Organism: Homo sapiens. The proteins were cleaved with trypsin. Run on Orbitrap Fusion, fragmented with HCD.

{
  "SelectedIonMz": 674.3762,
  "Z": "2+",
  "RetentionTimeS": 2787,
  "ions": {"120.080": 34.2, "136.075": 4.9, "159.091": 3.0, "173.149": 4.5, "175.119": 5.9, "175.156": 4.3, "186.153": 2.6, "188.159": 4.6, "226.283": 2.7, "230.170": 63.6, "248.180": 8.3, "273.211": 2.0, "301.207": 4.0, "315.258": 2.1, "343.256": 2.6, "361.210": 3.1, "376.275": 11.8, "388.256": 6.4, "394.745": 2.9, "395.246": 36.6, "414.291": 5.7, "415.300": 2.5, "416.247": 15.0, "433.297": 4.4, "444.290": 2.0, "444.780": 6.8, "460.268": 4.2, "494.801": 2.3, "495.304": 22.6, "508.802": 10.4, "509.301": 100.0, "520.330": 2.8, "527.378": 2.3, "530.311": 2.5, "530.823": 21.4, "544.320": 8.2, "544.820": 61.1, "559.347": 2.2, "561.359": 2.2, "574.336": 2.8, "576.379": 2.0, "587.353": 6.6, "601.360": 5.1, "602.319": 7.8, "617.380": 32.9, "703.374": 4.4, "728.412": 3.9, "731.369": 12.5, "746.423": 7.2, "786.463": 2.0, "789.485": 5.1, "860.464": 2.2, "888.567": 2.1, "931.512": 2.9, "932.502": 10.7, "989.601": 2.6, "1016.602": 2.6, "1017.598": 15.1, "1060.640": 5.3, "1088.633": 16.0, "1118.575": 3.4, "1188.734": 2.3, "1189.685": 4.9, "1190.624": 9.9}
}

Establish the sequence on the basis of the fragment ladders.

The precursor at m/z 674.3762, charge 2+, has a neutral mass of 1346.738 Da.

y ladder (C-terminus first), start = water + proton (19.018):
y1 376.275: +357.257 = K(+229.16)
y2 433.297: +57.022 = G
y3 520.330: +87.033 = S
y4 617.380: +97.050 = P
y5 746.423: +129.043 = E
y6 932.502: +186.079 = W
Step from the last y ion to MH+: 415.24 = W with the terminal +229.16

b series read N-terminus first; origin at a proton (1.007):
b1 416.247: +415.240 = W with the terminal +229.16
b3 731.369: +315.122 = a gap that could be E + W

Peptide: (tmt)-WWEPSGK(tmt) | calculated mass: 1346.739 Da.

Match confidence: 99%
Fragment ions: whole tag at 230.170, y(4)+ at 617.380, b(1)+ at 416.247, b(3)+ at 731.369, y(1)+ at 376.275, y(6)+ at 932.502, y(5)+ at 746.423, a(1)+ at 388.256, a(3)+ at 703.374, y(2)+ at 433.297, y(5)-H2O+ at 728.412, immonium W at 159.091, a(2)+ at 574.336, y(3)+ at 520.330